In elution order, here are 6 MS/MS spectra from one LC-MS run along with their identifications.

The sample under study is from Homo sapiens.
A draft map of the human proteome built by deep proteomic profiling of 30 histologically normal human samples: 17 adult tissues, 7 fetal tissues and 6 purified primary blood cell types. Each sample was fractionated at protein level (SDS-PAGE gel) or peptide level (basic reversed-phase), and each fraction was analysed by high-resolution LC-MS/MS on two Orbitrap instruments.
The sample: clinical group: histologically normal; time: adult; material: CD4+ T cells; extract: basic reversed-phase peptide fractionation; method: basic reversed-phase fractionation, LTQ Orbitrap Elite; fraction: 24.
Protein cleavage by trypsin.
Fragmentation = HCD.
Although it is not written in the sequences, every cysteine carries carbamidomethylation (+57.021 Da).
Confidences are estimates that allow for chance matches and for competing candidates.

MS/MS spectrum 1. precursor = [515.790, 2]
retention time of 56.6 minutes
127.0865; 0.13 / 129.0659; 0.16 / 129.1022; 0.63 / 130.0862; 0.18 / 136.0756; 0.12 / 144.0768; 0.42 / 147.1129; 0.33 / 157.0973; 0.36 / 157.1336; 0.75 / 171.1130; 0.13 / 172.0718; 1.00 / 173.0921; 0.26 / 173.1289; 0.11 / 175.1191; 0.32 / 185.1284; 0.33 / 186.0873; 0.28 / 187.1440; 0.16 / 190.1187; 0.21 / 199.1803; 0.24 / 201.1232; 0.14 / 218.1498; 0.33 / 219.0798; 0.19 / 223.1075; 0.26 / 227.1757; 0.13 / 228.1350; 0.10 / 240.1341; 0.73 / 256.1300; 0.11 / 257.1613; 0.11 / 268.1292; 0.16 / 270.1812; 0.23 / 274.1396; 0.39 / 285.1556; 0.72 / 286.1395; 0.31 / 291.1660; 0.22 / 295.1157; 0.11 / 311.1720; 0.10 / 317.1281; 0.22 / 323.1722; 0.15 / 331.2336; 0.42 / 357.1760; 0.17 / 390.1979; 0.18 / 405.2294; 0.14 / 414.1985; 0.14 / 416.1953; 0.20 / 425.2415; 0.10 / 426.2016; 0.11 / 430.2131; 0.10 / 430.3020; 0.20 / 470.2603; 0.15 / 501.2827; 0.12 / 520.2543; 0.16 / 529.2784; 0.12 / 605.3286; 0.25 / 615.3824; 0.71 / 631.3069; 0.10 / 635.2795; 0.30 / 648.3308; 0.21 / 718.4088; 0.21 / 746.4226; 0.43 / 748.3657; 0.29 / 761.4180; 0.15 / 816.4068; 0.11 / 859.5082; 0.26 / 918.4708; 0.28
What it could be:
1) (carb)-QLMGQVLAK [0.99]
Source protein: Myb-binding protein 1A (MYBBP1A, Q9BQG0)
Location: 1054-1062
Species: Homo sapiens
Order not fixed by the main ion series: G4-Q5
Identified fragments:
127.0865; 0.13 unknown / 129.0659; 0.16 unknown / 129.1022; 0.63 y_1-H2O / 130.0862; 0.18 y_1-NH3 / 136.0756; 0.12 unknown / 144.0768; 0.42 a_1 / 147.1129; 0.33 y_1 / 157.0973; 0.36 unknown / 157.1336; 0.75 unknown / 171.1130; 0.13 unknown / 172.0718; 1.00 b_1 / 173.0921; 0.26 unknown / 173.1289; 0.11 unknown / 175.1191; 0.32 unknown / 185.1284; 0.33 unknown / 186.0873; 0.28 unknown / 187.1440; 0.16 unknown / 190.1187; 0.21 unknown / 199.1803; 0.24 unknown / 201.1232; 0.14 y_2-NH3 / 218.1498; 0.33 y_2 / 219.0798; 0.19 unknown / 223.1075; 0.26 unknown / 227.1757; 0.13 unknown / 228.1350; 0.10 unknown / 240.1341; 0.73 unknown / 256.1300; 0.11 unknown / 257.1613; 0.11 a_2 / 268.1292; 0.16 b_2-NH3 / 270.1812; 0.23 unknown / 274.1396; 0.39 unknown / 285.1556; 0.72 b_2 / 286.1395; 0.31 unknown / 291.1660; 0.22 unknown / 295.1157; 0.11 unknown / 311.1720; 0.10 unknown / 317.1281; 0.22 int(MGQ) / 323.1722; 0.15 unknown / 331.2336; 0.42 y_3 / 357.1760; 0.17 unknown / 390.1979; 0.18 unknown / 405.2294; 0.14 unknown / 414.1985; 0.14 unknown / 416.1953; 0.20 b_3 / 425.2415; 0.10 unknown / 426.2016; 0.11 unknown / 430.2131; 0.10 int(LMGQ) / 430.3020; 0.20 y_4 / 470.2603; 0.15 unknown / 501.2827; 0.12 unknown / 520.2543; 0.16 unknown / 529.2784; 0.12 unknown / 605.3286; 0.25 unknown / 615.3824; 0.71 y_6 / 631.3069; 0.10 unknown / 635.2795; 0.30 unknown / 648.3308; 0.21 unknown / 718.4088; 0.21 unknown / 746.4226; 0.43 y_7 / 748.3657; 0.29 unknown / 761.4180; 0.15 unknown / 816.4068; 0.11 unknown / 859.5082; 0.26 y_8 / 918.4708; 0.28 unknown

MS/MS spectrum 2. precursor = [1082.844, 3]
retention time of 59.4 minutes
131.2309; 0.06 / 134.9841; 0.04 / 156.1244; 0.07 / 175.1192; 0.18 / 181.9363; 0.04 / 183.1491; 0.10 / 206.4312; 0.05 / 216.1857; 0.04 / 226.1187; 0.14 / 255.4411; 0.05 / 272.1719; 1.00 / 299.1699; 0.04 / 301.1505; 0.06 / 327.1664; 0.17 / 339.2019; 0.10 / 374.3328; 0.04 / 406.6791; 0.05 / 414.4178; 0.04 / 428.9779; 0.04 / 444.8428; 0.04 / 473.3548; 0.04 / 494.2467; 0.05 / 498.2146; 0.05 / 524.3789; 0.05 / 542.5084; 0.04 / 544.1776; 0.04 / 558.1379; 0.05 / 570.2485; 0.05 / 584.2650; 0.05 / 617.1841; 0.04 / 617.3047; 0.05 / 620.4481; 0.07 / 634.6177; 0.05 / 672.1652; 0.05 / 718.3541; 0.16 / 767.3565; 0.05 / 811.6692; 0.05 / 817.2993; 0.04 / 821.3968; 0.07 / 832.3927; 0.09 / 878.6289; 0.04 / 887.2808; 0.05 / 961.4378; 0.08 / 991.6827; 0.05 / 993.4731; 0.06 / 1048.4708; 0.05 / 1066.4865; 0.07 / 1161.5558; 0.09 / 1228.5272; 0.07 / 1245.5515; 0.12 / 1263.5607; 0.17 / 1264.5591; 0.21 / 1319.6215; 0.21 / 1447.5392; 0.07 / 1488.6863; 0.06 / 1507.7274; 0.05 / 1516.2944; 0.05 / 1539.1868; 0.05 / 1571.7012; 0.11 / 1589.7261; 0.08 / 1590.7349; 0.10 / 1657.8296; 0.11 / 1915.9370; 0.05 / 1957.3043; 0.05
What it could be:
1) (carb)-GSLSTTSHFSSQPQTPIQGTSELNPFSDPR [0.90]
Source protein: Runt-related transcription factor 3 (RUNX3, Q13761)
Location: 217-246
Species: Homo sapiens
Order not fixed by the main ion series: G1-L3, S4-F9, S11-Q12, P13-Q14, P16-Q18, G19-T20, S21-L23, P25-D28
Identified fragments:
131.2309; 0.06 unknown / 134.9841; 0.04 unknown / 156.1244; 0.07 unknown / 175.1192; 0.18 y_1 / 181.9363; 0.04 unknown / 183.1491; 0.10 unknown / 206.4312; 0.05 unknown / 216.1857; 0.04 unknown / 226.1187; 0.14 int(QP) / 255.4411; 0.05 unknown / 272.1719; 1.00 y_2 / 299.1699; 0.04 int(IQG) / 301.1505; 0.06 b_3 / 327.1664; 0.17 int(PQT) / 339.2019; 0.10 int(PIQ) / 374.3328; 0.04 unknown / 406.6791; 0.05 unknown / 414.4178; 0.04 unknown / 428.9779; 0.04 unknown / 444.8428; 0.04 unknown / 473.3548; 0.04 unknown / 494.2467; 0.05 unknown / 498.2146; 0.05 unknown / 524.3789; 0.05 unknown / 542.5084; 0.04 unknown / 544.1776; 0.04 unknown / 558.1379; 0.05 unknown / 570.2485; 0.05 unknown / 584.2650; 0.05 unknown / 617.1841; 0.04 unknown / 617.3047; 0.05 unknown / 620.4481; 0.07 unknown / 634.6177; 0.05 unknown / 672.1652; 0.05 unknown / 718.3541; 0.16 y_6 / 767.3565; 0.05 unknown / 811.6692; 0.05 unknown / 817.2993; 0.04 unknown / 821.3968; 0.07 unknown / 832.3927; 0.09 y_7 / 878.6289; 0.04 unknown / 887.2808; 0.05 unknown / 961.4378; 0.08 b_9 / 991.6827; 0.05 unknown / 993.4731; 0.06 unknown / 1048.4708; 0.05 b_10 / 1066.4865; 0.07 unknown / 1161.5558; 0.09 y_10 / 1228.5272; 0.07 unknown / 1245.5515; 0.12 b_12-H2O / 1263.5607; 0.17 b_12 / 1264.5591; 0.21 b_12 isotope / 1319.6215; 0.21 y_12 / 1447.5392; 0.07 unknown / 1488.6863; 0.06 b_14 / 1507.7274; 0.05 unknown / 1516.2944; 0.05 unknown / 1539.1868; 0.05 unknown / 1571.7012; 0.11 b_15-H2O / 1589.7261; 0.08 b_15 / 1590.7349; 0.10 b_15 isotope / 1657.8296; 0.11 y_15 / 1915.9370; 0.05 unknown / 1957.3043; 0.05 unknown

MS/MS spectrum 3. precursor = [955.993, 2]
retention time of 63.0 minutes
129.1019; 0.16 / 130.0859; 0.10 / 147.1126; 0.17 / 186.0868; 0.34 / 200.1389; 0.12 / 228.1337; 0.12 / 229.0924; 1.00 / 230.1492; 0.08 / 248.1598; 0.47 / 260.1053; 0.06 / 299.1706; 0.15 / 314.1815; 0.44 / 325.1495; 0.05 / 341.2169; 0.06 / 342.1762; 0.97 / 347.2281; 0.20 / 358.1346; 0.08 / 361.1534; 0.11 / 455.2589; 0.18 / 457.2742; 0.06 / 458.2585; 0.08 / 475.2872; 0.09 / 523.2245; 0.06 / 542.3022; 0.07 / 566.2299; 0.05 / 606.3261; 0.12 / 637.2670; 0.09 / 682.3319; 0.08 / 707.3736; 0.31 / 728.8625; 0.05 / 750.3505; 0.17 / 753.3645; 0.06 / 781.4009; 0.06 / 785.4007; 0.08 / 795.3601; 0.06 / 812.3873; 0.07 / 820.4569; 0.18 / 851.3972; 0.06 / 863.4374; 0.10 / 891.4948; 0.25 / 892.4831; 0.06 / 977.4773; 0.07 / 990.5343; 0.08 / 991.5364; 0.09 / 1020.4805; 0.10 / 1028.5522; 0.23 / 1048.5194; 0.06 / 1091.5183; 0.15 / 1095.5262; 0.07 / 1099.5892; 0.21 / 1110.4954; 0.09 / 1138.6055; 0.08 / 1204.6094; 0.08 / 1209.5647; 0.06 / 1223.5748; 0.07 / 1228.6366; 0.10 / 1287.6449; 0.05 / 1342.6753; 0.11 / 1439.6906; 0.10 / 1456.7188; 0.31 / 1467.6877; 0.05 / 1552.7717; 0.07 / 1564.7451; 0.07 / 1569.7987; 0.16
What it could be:
1) (carb)-ANLLNNEAHAITMQVTK [0.99]
Source protein: ATP-dependent DNA helicase Q1 (RECQL, P46063)
Location: 576-592
Species: Homo sapiens
Order not fixed by the main ion series: A1-N2
Identified fragments:
129.1019; 0.16 y_1-H2O / 130.0859; 0.10 y_1-NH3 / 147.1126; 0.17 y_1 / 186.0868; 0.34 unknown / 200.1389; 0.12 int(NL-CO) / 228.1337; 0.12 int(NL) / 229.0924; 1.00 b_2 / 230.1492; 0.08 y_2-H2O / 248.1598; 0.47 y_2 / 260.1053; 0.06 int(MQ) / 299.1706; 0.15 unknown / 314.1815; 0.44 a_3 / 325.1495; 0.05 b_3-NH3 / 341.2169; 0.06 int(NLL) / 342.1762; 0.97 b_3 / 347.2281; 0.20 y_3 / 358.1346; 0.08 int(NNE) / 361.1534; 0.11 int(TMQ) / 455.2589; 0.18 b_4 / 457.2742; 0.06 y_4-H2O / 458.2585; 0.08 y_4-NH3 / 475.2872; 0.09 y_4 / 523.2245; 0.06 unknown / 542.3022; 0.07 unknown / 566.2299; 0.05 unknown / 606.3261; 0.12 y_5 / 637.2670; 0.09 unknown / 682.3319; 0.08 unknown / 707.3736; 0.31 y_6 / 728.8625; 0.05 y_13^2 / 750.3505; 0.17 unknown / 753.3645; 0.06 unknown / 781.4009; 0.06 unknown / 785.4007; 0.08 y_14^2 / 795.3601; 0.06 b_7-NH3 / 812.3873; 0.07 b_7 / 820.4569; 0.18 y_7 / 851.3972; 0.06 unknown / 863.4374; 0.10 unknown / 891.4948; 0.25 y_8 / 892.4831; 0.06 unknown / 977.4773; 0.07 unknown / 990.5343; 0.08 unknown / 991.5364; 0.09 unknown / 1020.4805; 0.10 b_9 / 1028.5522; 0.23 y_9 / 1048.5194; 0.06 unknown / 1091.5183; 0.15 b_10 / 1095.5262; 0.07 unknown / 1099.5892; 0.21 y_10 / 1110.4954; 0.09 unknown / 1138.6055; 0.08 unknown / 1204.6094; 0.08 b_11 / 1209.5647; 0.06 unknown / 1223.5748; 0.07 unknown / 1228.6366; 0.10 y_11 / 1287.6449; 0.05 b_12-H2O / 1342.6753; 0.11 y_12 / 1439.6906; 0.10 y_13-NH3 / 1456.7188; 0.31 y_13 / 1467.6877; 0.05 unknown / 1552.7717; 0.07 y_14-NH3 / 1564.7451; 0.07 b_14 / 1569.7987; 0.16 y_14

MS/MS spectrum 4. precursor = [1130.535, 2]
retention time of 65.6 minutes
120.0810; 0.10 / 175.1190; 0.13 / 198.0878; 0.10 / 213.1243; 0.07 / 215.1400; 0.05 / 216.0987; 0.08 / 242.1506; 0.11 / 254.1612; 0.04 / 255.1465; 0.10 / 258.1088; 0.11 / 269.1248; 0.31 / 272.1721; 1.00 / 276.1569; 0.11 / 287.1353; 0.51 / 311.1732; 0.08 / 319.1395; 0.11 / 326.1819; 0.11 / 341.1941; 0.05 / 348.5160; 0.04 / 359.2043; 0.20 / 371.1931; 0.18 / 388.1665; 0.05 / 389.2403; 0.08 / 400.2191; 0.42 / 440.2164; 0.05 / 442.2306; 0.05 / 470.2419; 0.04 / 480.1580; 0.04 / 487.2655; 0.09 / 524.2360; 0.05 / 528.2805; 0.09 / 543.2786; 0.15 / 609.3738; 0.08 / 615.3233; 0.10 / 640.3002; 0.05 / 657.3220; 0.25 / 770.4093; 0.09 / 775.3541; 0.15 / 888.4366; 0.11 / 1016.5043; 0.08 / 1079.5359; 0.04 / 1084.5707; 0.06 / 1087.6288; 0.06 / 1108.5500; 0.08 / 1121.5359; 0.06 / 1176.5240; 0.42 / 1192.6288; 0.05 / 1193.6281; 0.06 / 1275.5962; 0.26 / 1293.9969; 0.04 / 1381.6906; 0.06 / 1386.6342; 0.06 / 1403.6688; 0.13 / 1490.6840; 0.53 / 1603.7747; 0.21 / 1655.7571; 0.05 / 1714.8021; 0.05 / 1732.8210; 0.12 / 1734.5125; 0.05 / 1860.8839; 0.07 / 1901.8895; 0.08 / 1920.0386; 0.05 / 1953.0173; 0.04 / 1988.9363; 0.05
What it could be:
1) (carb)-ATALQEISQVCQLCQQSPR [0.90]
Source protein: MAU2 chromatid cohesion factor homolog (MAU2, Q9Y6X3)
Location: 354-372
Species: Homo sapiens
Order not fixed by the main ion series: A1-T2
Identified fragments:
120.0810; 0.10 unknown / 175.1190; 0.13 y_1 / 198.0878; 0.10 b_2-H2O / 213.1243; 0.07 unknown / 215.1400; 0.05 unknown / 216.0987; 0.08 b_2 / 242.1506; 0.11 int(LQ) / 254.1612; 0.04 y_2-H2O / 255.1465; 0.10 y_2-NH3 / 258.1088; 0.11 int(QE) / 269.1248; 0.31 b_3-H2O / 272.1721; 1.00 y_2 / 276.1569; 0.11 unknown / 287.1353; 0.51 b_3 / 311.1732; 0.08 unknown / 319.1395; 0.11 unknown / 326.1819; 0.11 unknown / 341.1941; 0.05 y_3-H2O / 348.5160; 0.04 unknown / 359.2043; 0.20 y_3 / 371.1931; 0.18 int(LQE) / 388.1665; 0.05 int(QVC) / 389.2403; 0.08 unknown / 400.2191; 0.42 b_4 / 440.2164; 0.05 unknown / 442.2306; 0.05 int(ALQE) / 470.2419; 0.04 y_4-NH3 / 480.1580; 0.04 unknown / 487.2655; 0.09 y_4 / 524.2360; 0.05 unknown / 528.2805; 0.09 b_5 / 543.2786; 0.15 unknown / 609.3738; 0.08 unknown / 615.3233; 0.10 y_5 / 640.3002; 0.05 b_6-NH3 / 657.3220; 0.25 b_6 / 770.4093; 0.09 b_7 / 775.3541; 0.15 y_6 / 888.4366; 0.11 y_7 / 1016.5043; 0.08 y_8 / 1079.5359; 0.04 unknown / 1084.5707; 0.06 b_10 / 1087.6288; 0.06 unknown / 1108.5500; 0.08 unknown / 1121.5359; 0.06 precursor-H2O^2 / 1176.5240; 0.42 y_9 / 1192.6288; 0.05 unknown / 1193.6281; 0.06 unknown / 1275.5962; 0.26 y_10 / 1293.9969; 0.04 unknown / 1381.6906; 0.06 unknown / 1386.6342; 0.06 y_11-NH3 / 1403.6688; 0.13 y_11 / 1490.6840; 0.53 y_12 / 1603.7747; 0.21 y_13 / 1655.7571; 0.05 unknown / 1714.8021; 0.05 y_14-H2O / 1732.8210; 0.12 y_14 / 1734.5125; 0.05 unknown / 1860.8839; 0.07 y_15 / 1901.8895; 0.08 b_16 / 1920.0386; 0.05 unknown / 1953.0173; 0.04 unknown / 1988.9363; 0.05 b_17

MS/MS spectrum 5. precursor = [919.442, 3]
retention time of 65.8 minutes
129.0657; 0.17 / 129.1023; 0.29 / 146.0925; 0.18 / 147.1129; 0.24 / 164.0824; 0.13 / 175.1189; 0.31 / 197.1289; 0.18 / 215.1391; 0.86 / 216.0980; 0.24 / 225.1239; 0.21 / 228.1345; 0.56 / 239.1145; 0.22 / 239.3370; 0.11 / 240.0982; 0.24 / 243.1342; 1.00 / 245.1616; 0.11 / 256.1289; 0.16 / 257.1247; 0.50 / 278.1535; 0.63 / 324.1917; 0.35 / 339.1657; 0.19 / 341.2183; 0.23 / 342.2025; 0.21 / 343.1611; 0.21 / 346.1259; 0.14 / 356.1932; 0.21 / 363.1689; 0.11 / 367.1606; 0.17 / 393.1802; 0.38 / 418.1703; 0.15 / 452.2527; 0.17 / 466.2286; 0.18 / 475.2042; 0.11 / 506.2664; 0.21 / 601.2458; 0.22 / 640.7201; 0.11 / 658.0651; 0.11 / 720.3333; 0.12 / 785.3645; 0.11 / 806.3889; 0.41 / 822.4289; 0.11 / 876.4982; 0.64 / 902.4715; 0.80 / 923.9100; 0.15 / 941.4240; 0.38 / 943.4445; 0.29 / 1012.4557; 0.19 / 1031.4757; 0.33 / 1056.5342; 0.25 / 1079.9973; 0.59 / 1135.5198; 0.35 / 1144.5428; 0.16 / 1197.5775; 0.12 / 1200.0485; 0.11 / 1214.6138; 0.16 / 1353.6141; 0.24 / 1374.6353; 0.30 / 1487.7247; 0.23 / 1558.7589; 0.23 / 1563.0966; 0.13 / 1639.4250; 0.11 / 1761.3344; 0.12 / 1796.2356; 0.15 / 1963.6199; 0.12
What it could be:
1) ELVQQPGTSEEALCGTLHNWIDMK [0.99]
Source protein: Inactive tyrosine-protein kinase PRAG1 (PRAG1, Q86YV5)
Location: 1335-1358
Species: Homo sapiens
Order not fixed by the main ion series: E1-L2, G7-E11, G15-T16, N19-W20
Identified fragments:
129.0657; 0.17 unknown / 129.1023; 0.29 y_1-H2O / 146.0925; 0.18 unknown / 147.1129; 0.24 y_1 / 164.0824; 0.13 unknown / 175.1189; 0.31 unknown / 197.1289; 0.18 unknown / 215.1391; 0.86 a_2 / 216.0980; 0.24 unknown / 225.1239; 0.21 b_2-H2O / 228.1345; 0.56 int(VQ) / 239.1145; 0.22 unknown / 239.3370; 0.11 unknown / 240.0982; 0.24 unknown / 243.1342; 1.00 b_2 / 245.1616; 0.11 unknown / 256.1289; 0.16 int(PGT) / 257.1247; 0.50 int(QQ) / 278.1535; 0.63 y_2 / 324.1917; 0.35 b_3-H2O / 339.1657; 0.19 unknown / 341.2183; 0.23 int(LVQ) / 342.2025; 0.21 b_3 / 343.1611; 0.21 int(PGTS) / 346.1259; 0.14 int(SEE) / 356.1932; 0.21 int(VQQ) / 363.1689; 0.11 unknown / 367.1606; 0.17 unknown / 393.1802; 0.38 y_3 / 418.1703; 0.15 unknown / 452.2527; 0.17 b_4-H2O / 466.2286; 0.18 unknown / 475.2042; 0.11 unknown / 506.2664; 0.21 y_4 / 601.2458; 0.22 int(PGTSEE) / 640.7201; 0.11 unknown / 658.0651; 0.11 unknown / 720.3333; 0.12 unknown / 785.3645; 0.11 unknown / 806.3889; 0.41 y_6 / 822.4289; 0.11 unknown / 876.4982; 0.64 unknown / 902.4715; 0.80 unknown / 923.9100; 0.15 unknown / 941.4240; 0.38 unknown / 943.4445; 0.29 y_7 / 1012.4557; 0.19 unknown / 1031.4757; 0.33 y_18^2 / 1056.5342; 0.25 y_8 / 1079.9973; 0.59 y_19^2 / 1135.5198; 0.35 y_20-NH3^2 / 1144.5428; 0.16 unknown / 1197.5775; 0.12 y_10-NH3 / 1200.0485; 0.11 unknown / 1214.6138; 0.16 y_10 / 1353.6141; 0.24 unknown / 1374.6353; 0.30 y_11 / 1487.7247; 0.23 y_12 / 1558.7589; 0.23 y_13 / 1563.0966; 0.13 unknown / 1639.4250; 0.11 unknown / 1761.3344; 0.12 unknown / 1796.2356; 0.15 unknown / 1963.6199; 0.12 unknown

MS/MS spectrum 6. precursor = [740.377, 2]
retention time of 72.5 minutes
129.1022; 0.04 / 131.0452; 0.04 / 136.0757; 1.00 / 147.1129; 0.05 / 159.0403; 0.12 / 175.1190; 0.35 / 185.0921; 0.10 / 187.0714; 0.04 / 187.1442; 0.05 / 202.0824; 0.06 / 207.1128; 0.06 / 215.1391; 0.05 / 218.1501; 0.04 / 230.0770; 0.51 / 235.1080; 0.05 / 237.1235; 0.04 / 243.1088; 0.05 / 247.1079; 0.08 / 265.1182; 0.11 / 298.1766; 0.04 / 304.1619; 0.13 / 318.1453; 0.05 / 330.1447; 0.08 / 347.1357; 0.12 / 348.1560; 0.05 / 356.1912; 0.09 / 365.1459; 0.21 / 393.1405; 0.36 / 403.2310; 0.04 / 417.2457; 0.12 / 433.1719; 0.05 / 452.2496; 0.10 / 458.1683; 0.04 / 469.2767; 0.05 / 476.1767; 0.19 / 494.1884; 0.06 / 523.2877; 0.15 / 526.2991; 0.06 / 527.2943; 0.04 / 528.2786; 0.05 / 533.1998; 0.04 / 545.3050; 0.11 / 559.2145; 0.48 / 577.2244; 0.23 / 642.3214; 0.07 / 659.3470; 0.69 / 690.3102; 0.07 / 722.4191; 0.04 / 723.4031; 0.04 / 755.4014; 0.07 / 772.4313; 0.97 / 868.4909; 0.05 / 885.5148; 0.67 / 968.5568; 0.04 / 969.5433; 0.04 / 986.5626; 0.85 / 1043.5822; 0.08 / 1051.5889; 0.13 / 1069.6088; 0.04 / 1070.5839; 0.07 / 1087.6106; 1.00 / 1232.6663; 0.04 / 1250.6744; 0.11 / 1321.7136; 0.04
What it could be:
1) (carb)-DAYTTLLNQLER [0.99]
Source protein: Probable ATP-dependent RNA helicase DDX60 (DDX60, Q8IY21)
Location: 209-220
Species: Homo sapiens
Order not fixed by the main ion series: none
Identified fragments:
129.1022; 0.04 unknown / 131.0452; 0.04 a_1 / 136.0757; 1.00 imm(Y) / 147.1129; 0.05 unknown / 159.0403; 0.12 b_1 / 175.1190; 0.35 y_1 / 185.0921; 0.10 unknown / 187.0714; 0.04 unknown / 187.1442; 0.05 int(TL-CO) / 202.0824; 0.06 a_2 / 207.1128; 0.06 int(AY-CO) / 215.1391; 0.05 int(TL) / 218.1501; 0.04 unknown / 230.0770; 0.51 b_2 / 235.1080; 0.05 int(AY) / 237.1235; 0.04 int(YT-CO) / 243.1088; 0.05 int(NQ) / 247.1079; 0.08 int(YT-H2O) / 265.1182; 0.11 int(YT) / 298.1766; 0.04 unknown / 304.1619; 0.13 y_2 / 318.1453; 0.05 unknown / 330.1447; 0.08 unknown / 347.1357; 0.12 unknown / 348.1560; 0.05 unknown / 356.1912; 0.09 int(LNQ) / 365.1459; 0.21 a_3 / 393.1405; 0.36 b_3 / 403.2310; 0.04 unknown / 417.2457; 0.12 y_3 / 433.1719; 0.05 unknown / 452.2496; 0.10 unknown / 458.1683; 0.04 unknown / 469.2767; 0.05 int(LLNQ) / 476.1767; 0.19 b_4-H2O / 494.1884; 0.06 b_4 / 523.2877; 0.15 unknown / 526.2991; 0.06 unknown / 527.2943; 0.04 y_4-H2O / 528.2786; 0.05 y_4-NH3 / 533.1998; 0.04 unknown / 545.3050; 0.11 y_4 / 559.2145; 0.48 unknown / 577.2244; 0.23 b_5-H2O / 642.3214; 0.07 y_5-NH3 / 659.3470; 0.69 y_5 / 690.3102; 0.07 b_6-H2O / 722.4191; 0.04 unknown / 723.4031; 0.04 unknown / 755.4014; 0.07 y_6-NH3 / 772.4313; 0.97 y_6 / 868.4909; 0.05 y_7-NH3 / 885.5148; 0.67 y_7 / 968.5568; 0.04 y_8-H2O / 969.5433; 0.04 y_8-NH3 / 986.5626; 0.85 y_8 / 1043.5822; 0.08 unknown / 1051.5889; 0.13 unknown / 1069.6088; 0.04 y_9-H2O / 1070.5839; 0.07 y_9-NH3 / 1087.6106; 1.00 y_9 / 1232.6663; 0.04 y_10-H2O / 1250.6744; 0.11 y_10 / 1321.7136; 0.04 y_11